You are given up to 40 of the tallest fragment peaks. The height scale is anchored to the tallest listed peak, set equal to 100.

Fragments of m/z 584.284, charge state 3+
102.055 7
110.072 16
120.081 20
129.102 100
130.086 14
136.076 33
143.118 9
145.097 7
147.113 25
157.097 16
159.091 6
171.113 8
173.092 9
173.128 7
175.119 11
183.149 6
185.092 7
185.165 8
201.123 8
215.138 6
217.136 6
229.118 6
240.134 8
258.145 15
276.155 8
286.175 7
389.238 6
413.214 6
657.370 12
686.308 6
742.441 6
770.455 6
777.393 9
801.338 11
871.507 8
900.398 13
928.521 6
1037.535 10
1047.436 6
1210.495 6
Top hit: GVTAIVYM(+15.99)VDSADHEK
Match probability: 99%
Modified residues: oxidation on M8 | Share of listed intensity explained: 68% | Bonds covered: 10 of 15 | Measured neutral mass: 1749.830 Da
What each peak is: 147.113: y1 | 276.155: y2 | 413.214: y3 | 686.308: y6 | 801.338: y7 | 900.398: y8 | 1047.436: y9 | 1210.495: y10 | 157.097: b2 | 258.145: b3 | 130.086: y1-NH3 | 240.134: b3-H2O | 129.102: a2 | 145.097: int. TA-CO | 173.092: int. TA | 173.128: int. VT-CO | 201.123: int. VT | 286.175: int. TAI | 102.055: immonium E | 110.072: immonium H | 136.076: immonium Y

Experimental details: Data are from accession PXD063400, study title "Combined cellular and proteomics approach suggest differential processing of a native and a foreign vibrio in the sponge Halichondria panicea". Experimental condition: organism: Halichondria panicea; material: dissociated sponge cells. enzyme=trypsin. The instrument in this experiment was Q Exactive Plus; ions were fragmented by HCD.